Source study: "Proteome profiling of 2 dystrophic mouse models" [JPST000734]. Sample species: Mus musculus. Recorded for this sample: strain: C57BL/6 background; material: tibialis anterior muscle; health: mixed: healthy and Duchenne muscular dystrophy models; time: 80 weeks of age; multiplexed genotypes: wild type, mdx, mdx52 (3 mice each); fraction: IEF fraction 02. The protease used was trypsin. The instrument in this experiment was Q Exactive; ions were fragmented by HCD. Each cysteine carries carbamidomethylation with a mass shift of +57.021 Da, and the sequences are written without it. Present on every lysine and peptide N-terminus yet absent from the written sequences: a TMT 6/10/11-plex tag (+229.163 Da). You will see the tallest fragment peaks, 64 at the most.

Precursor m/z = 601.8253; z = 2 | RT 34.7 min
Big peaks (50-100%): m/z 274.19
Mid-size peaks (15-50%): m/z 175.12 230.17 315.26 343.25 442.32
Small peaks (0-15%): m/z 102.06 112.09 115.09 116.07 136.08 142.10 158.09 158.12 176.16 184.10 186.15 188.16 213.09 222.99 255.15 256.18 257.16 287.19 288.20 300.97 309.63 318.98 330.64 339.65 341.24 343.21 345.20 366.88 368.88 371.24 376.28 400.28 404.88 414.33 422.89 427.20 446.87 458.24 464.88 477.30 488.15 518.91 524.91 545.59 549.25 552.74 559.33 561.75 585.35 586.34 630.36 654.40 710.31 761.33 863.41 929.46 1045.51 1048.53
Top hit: LVPDCDVR (confidence 95%)
Mods: only the fixed ones; Chemical formula: C48[13C]4H88N13[15N]O16S; Monoisotopic mass: 1201.6328 Da; Mass error: +2.7 ppm; Matched intensity: 66%; Bonds covered: 5 of 7; Measured neutral mass: 1201.636 Da
Interpreted peaks: y1 (175.12); y2 (274.19); y4 (549.25); y6 (761.33); b1 (343.25); b2 (442.32); b4 (654.40); b6 (929.46); y1-NH3 (158.09); y2-H2O (256.18); y2-NH3 (257.16); a1 (315.26); a2 (414.33); internal PD (213.09); internal PDCD (488.15); immonium R-NH3 (112.09); whole tag (230.17)